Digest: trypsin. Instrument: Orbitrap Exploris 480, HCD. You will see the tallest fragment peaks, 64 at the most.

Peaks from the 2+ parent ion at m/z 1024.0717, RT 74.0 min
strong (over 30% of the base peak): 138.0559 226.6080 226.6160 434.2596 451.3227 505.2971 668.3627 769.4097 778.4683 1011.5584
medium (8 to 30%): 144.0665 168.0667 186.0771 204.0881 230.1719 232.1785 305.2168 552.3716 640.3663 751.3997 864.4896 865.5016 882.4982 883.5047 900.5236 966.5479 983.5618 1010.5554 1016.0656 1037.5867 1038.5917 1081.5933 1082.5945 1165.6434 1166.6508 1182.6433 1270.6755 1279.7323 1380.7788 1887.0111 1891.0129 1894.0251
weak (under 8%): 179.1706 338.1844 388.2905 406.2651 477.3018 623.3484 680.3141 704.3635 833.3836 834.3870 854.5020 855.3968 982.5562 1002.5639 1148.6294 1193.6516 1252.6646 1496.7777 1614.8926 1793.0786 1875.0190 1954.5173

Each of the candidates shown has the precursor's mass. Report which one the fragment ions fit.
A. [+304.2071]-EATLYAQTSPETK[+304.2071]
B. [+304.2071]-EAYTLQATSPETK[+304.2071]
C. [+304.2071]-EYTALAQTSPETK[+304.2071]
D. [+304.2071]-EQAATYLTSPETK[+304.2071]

Option B, [+304.2071]-EAYTLQATSPETK[+304.2071].

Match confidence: very strong
Annotated peaks: 451.3227 y1, 552.3716 y2, 778.4683 y4, 865.5016 y5, 966.5479 y6, 1037.5867 y7, 1165.6434 y8, 434.2596 b1, 505.2971 b2, 668.3627 b3, 769.4097 b4, 882.4982 b5, 1010.5554 b6, 1081.5933 b7, 1182.6433 b8, 1148.6294 y8-NH3, 751.3997 b4-H2O, 864.4896 b5-H2O, 406.2651 a1, 477.3018 a2, 640.3663 a3, 854.5020 a5, 982.5562 a6, 305.2168 tag ion, 883.5047 b5 M+1, 1038.5917 y7 M+1, 1166.6508 y8 M+1